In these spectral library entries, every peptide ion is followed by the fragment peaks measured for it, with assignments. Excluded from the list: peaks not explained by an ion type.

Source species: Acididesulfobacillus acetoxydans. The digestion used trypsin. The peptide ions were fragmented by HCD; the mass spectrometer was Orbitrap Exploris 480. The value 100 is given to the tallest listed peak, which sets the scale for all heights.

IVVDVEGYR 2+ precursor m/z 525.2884
102.055 = 1.4% [E immonium],
129.114 = 1.0% [R immonium],
136.077 = 2.6% [Y immonium],
171.151 = 1.8% [int VV-CO],
175.120 = 5.0% [y1],
185.166 = 60.7% [a2],
187.109 = 1.7% [int VD-CO],
199.145 = 1.2% [int VV],
213.161 = 34.5% [b2],
215.104 = 2.9% [int VD],
314.172 = 2.2% [int VVD],
378.182 = 1.4% [y3-NH3],
395.205 = 8.3% [y3],
419.214 = 1.2% [y7++],
427.258 = 2.4% [b4],
623.318 = 27.1% [y5],
738.345 = 41.8% [y6],
819.407 = 1.5% [y7-H2O],
820.391 = 1.6% [y7-NH3],
837.414 = 100.0% [y7],
936.484 = 15.0% [y8]
P(correct): 0.99

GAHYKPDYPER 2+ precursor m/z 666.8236
110.072 = 29.2% [H immonium],
175.119 = 12.7% [y1],
248.116 = 14.1% [b3-H2O],
266.126 = 77.9% [b3],
273.138 = 9.0% [int HY-CO],
301.133 = 10.7% [int HY],
429.188 = 28.2% [b4],
557.289 = 13.7% [b5],
564.281 = 71.9% [y4],
602.795 = 44.8% [y9++],
638.313 = 6.9% [y10++],
769.367 = 8.3% [b7],
776.362 = 100.0% [y6],
904.457 = 50.6% [y7],
1067.525 = 39.2% [y8]
P(correct): 0.99

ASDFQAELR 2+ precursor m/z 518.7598
101.072 = 24.6% [Q immonium],
120.081 = 50.4% [F immonium],
131.082 = 35.6% [a2],
141.067 = 16.4% [b2-H2O],
159.078 = 36.7% [b2],
175.120 = 63.5% [y1],
256.095 = 37.8% [b3-H2O],
274.105 = 37.5% [b3],
288.204 = 35.3% [y2],
382.213 = 14.5% [y6++],
417.250 = 31.7% [y3],
483.246 = 16.9% [y8++],
488.285 = 100.0% [y4],
598.337 = 13.6% [y5-H2O],
599.321 = 31.8% [y5-NH3],
616.345 = 98.4% [y5],
763.416 = 81.3% [y6],
878.441 = 88.2% [y7],
965.482 = 34.6% [y8]
P(correct): 0.99

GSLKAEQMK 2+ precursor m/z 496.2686
101.071 = 5.0% [Q immonium],
104.053 = 13.4% [M immonium],
117.067 = 5.0% [a2],
129.103 = 100.0% [y1-H2O],
130.087 = 13.2% [y1-NH3],
145.062 = 8.0% [b2],
147.113 = 29.3% [y1],
173.130 = 4.6% [int SL-CO],
200.141 = 1.5% [int KA],
201.087 = 1.6% [int AE],
201.125 = 1.7% [int SL],
240.135 = 13.1% [b3-H2O],
242.188 = 8.7% [int LK],
258.111 = 1.7% [int EQ],
258.147 = 1.8% [b3],
260.144 = 3.2% [y2-H2O],
278.155 = 17.1% [y2],
329.146 = 11.3% [int AEQ],
359.184 = 8.2% [y6-NH3++],
367.699 = 23.3% [y6++],
386.242 = 1.7% [b4],
388.203 = 4.7% [y3-H2O],
389.191 = 5.8% [y3-NH3],
406.212 = 6.5% [y3],
424.241 = 18.5% [y7++],
439.266 = 3.7% [b5-H2O],
460.186 = 3.6% [int AEQM],
467.757 = 14.6% [y8++],
487.263 = 41.3% [precursor-H2O++],
517.244 = 4.1% [y4-H2O],
535.256 = 14.8% [y4],
568.311 = 2.6% [b6-H2O],
586.323 = 12.2% [b6],
588.283 = 5.4% [y5-H2O],
589.272 = 3.9% [y5-NH3],
606.294 = 88.7% [y5],
696.371 = 3.1% [b7-H2O],
697.355 = 3.7% [b7-NH3],
714.382 = 15.0% [b7],
716.372 = 3.3% [y6-H2O],
717.368 = 5.7% [y6-NH3],
734.389 = 64.2% [y6],
827.411 = 3.1% [b8-H2O],
828.399 = 2.6% [b8-NH3],
845.417 = 6.2% [b8],
847.476 = 10.0% [y7]
P(correct): 0.99

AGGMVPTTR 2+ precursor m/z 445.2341
101.072 = 3.5% [a2],
104.053 = 7.6% [M immonium],
129.067 = 6.2% [b2],
161.076 = 1.4% [int GM-CO],
175.120 = 6.5% [y1],
186.088 = 13.2% [b3],
189.070 = 4.2% [int GM],
237.638 = 5.8% [y4++],
246.092 = 4.9% [int GGM],
276.168 = 1.0% [y2],
287.173 = 1.0% [y5++],
288.139 = 1.0% [int GMV],
289.135 = 8.6% [a4],
317.129 = 13.3% [b4],
345.161 = 1.6% [int GGMV],
377.217 = 1.4% [y3],
388.204 = 6.4% [a5],
416.199 = 1.9% [b5],
456.259 = 3.8% [y4-H2O],
457.245 = 4.7% [y4-NH3],
474.270 = 100.0% [y4],
573.339 = 25.8% [y5],
704.379 = 4.2% [y6],
761.403 = 10.7% [y7],
818.425 = 9.9% [y8]
P(correct): 0.99